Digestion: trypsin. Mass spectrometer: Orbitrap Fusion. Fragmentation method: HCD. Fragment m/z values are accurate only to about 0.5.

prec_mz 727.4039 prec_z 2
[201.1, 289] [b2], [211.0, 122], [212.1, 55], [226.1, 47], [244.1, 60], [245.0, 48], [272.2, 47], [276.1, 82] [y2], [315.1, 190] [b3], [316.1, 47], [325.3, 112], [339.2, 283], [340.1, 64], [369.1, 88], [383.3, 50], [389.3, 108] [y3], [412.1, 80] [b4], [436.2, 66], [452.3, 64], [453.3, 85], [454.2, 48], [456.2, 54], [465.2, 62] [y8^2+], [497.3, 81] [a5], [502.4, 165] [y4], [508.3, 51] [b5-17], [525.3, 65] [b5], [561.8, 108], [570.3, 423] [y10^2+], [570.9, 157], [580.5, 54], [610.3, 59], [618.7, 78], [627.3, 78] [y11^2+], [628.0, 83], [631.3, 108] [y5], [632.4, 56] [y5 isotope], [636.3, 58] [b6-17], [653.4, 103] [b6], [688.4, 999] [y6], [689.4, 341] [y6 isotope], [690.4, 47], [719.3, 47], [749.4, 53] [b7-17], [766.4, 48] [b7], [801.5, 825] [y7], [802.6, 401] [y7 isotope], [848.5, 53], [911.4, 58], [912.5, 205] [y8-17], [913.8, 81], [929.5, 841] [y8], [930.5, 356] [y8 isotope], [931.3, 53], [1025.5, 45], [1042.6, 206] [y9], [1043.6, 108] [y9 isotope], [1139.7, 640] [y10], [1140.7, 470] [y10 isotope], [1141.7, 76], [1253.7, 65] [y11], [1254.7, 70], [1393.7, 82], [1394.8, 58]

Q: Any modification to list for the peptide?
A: No, none.

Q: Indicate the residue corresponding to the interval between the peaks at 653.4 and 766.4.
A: Delta = 113.0; match: leucine or isoleucine (L/I) (residue mass 113.1).

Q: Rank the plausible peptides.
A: AENPLQIGELLTR
Est. probability: 0.99